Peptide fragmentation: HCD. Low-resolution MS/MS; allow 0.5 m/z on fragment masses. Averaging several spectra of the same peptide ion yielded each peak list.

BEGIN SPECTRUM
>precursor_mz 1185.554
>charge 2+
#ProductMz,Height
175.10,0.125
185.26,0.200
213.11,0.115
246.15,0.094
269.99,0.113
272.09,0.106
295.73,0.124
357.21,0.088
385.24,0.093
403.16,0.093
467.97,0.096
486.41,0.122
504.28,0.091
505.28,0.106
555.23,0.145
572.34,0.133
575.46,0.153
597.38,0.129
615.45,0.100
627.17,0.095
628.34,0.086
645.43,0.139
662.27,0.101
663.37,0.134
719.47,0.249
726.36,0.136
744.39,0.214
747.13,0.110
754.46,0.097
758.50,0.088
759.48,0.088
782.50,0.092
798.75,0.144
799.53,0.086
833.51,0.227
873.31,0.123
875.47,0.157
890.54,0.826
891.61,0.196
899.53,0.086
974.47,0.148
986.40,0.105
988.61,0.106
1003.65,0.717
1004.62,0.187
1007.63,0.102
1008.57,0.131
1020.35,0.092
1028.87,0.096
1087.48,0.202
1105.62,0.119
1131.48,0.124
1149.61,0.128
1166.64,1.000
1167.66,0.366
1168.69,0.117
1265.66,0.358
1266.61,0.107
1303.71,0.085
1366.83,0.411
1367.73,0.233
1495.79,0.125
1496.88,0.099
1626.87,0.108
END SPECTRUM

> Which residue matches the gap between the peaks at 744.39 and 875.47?
Subtraction gives 131.08, which matches the residue mass of methionine (M) (131.04).

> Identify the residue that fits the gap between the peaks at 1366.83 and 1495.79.
Delta = 128.96; match: glutamate (E) (residue mass 129.04).

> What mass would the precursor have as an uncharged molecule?
Neutral mass = 2 × (m/z − 1.00728) = 2369.093 Da.

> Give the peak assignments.
246.15 (y2), 504.28 (y4), 575.46 (y5), 719.47 (y7), 833.51 (y8), 890.54 (y9), 1003.65 (y10), 1166.64 (y11), 1265.66 (y12), 1366.83 (y13), 1495.79 (y14), 1626.87 (y15), 615.45 (b6), 744.39 (b7), 875.47 (b8), 1105.62 (b10), 486.41 (y4-H2O), 645.43 (y6-NH3), 1149.61 (y11-NH3), 597.38 (b6-H2O), 726.36 (b7-H2O), 1087.48 (b10-H2O), 185.26 (a2), 891.61 (y9 isotope), 1167.66 (y11 isotope), 1266.61 (y12 isotope), 1496.88 (y14 isotope)

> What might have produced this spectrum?
VIGTEDEMETVYLGNGSAEEVK
Conf.: 0.99

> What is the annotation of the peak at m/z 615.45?
Peak m/z 615.45 -> b6: the first 6 residues (VIGTED), charge 1+.

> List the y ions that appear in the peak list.
y2, y4, y5, y7, y8, y9, y10, y11, y12, y13, y14 and y15.

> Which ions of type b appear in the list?
b6, b7, b8 and b10.